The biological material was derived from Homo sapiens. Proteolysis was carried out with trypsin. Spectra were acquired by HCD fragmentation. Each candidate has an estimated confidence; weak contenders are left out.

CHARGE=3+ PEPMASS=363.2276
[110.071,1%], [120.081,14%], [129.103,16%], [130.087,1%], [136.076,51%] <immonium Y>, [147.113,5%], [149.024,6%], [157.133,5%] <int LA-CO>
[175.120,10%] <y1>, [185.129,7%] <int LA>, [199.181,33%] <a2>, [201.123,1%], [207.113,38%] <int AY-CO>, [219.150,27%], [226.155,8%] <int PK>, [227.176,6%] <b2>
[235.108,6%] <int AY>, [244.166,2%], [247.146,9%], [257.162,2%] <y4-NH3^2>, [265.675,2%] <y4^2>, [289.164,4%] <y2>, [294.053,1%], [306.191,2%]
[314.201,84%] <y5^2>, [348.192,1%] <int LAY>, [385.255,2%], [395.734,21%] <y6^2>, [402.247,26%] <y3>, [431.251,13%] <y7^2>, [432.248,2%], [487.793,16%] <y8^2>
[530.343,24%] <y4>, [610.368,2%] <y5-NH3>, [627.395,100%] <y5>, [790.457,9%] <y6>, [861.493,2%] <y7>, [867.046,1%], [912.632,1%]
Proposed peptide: LLAYPKLNR
Assignment confidence: 0.99
Mods: none | Formula: C51H86N14O12 | Backbone bonds with an ion: 8 of 8 | Source protein: Small RNA 2'-O-methyltransferase (HENMT1, Q5T8I9) | Residues: 346-354 | Species: Homo sapiens | Residues the ladder does not order: none